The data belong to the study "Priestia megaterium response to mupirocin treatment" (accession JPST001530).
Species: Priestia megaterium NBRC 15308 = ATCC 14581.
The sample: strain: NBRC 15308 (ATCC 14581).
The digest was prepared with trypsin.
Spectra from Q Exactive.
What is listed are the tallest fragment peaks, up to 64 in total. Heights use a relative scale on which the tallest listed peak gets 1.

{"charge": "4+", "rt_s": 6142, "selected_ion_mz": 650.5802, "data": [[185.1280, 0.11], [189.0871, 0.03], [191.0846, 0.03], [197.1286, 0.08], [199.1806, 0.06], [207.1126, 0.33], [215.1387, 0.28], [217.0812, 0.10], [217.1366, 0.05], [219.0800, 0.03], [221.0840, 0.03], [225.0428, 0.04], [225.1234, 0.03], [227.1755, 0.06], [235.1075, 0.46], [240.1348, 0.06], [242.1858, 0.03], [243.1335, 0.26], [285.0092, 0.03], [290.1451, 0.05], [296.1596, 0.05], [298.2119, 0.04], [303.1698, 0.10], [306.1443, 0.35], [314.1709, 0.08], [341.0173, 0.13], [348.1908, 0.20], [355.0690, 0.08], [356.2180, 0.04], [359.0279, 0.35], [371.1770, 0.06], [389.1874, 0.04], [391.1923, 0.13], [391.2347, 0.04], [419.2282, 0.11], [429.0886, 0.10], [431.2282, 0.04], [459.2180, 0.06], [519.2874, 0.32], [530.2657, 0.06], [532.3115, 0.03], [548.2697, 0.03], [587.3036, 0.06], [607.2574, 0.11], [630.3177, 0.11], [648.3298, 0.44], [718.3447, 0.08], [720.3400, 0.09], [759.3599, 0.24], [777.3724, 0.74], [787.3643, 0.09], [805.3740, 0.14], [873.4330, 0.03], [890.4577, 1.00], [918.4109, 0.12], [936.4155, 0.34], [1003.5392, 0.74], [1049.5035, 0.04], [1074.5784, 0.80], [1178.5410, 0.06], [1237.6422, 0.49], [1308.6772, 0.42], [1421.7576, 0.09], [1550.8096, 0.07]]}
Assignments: 290.1451 [y(2) +DR], 391.1923 [y(3) +T], 519.2874 [y(4) +K], 648.3298 [y(5) +E], 777.3724 [y(6) +E], 389.1874 [y(6)^2], 890.4577 [y(7) +L], 1003.5392 [y(8) +L], 1074.5784 [y(9) +A], 1237.6422 [y(10) +Y], 1308.6772 [y(11) +A], 1421.7576 [y(12) +I], 1550.8096 [y(13) +E], 217.0812 [b(2) +TD], 587.3036 [b(5) +LKE], 718.3447 [b(6) +M], 805.3740 [b(7) +S], 936.4155 [b(8) +M], 1049.5035 [b(9) +I], 1178.5410 [b(10) +E], 630.3177 [y(5)-18], 759.3599 [y(6)-18], 873.4330 [y(7)-17], 787.3643 [b(7)-18], 918.4109 [b(8)-18], 189.0871 [a(2)], 185.1280 [int. IA], 191.0846 [int. MS-28], 199.1806 [int. LL-28], 207.1126 [int. AY-28], 215.1387 [int. IE-28], 219.0800 [int. MS], 225.1234 [int. IE-18], 227.1755 [int. LL], 235.1075 [int. AY], 242.1858 [int. LK], 243.1335 [int. IE], 296.1596 [int. EIA-18], 298.2119 [int. ALL], 306.1443 [int. AYA], 314.1709 [int. EIA], 348.1908 [int. IAY], 356.2180 [int. IEI], 419.2282 [int. IAYA]
Proposed peptide: TDLKEMSMIEIAYALLEEKTDR
Confidence: almost certain
Alternative assignments: nothing close
Modifications: none
Molecular formula: C112H187N27O39S2
Backbone bonds with an ion: 17 of 21
From protein: Probable DNA-directed RNA polymerase subunit delta (rpoE, A0A0B6AMA4)
Location: 9-30
Neutral mass: 2598.292 Da
Order taken from the database: T1-D2, L3-E5, D21-R22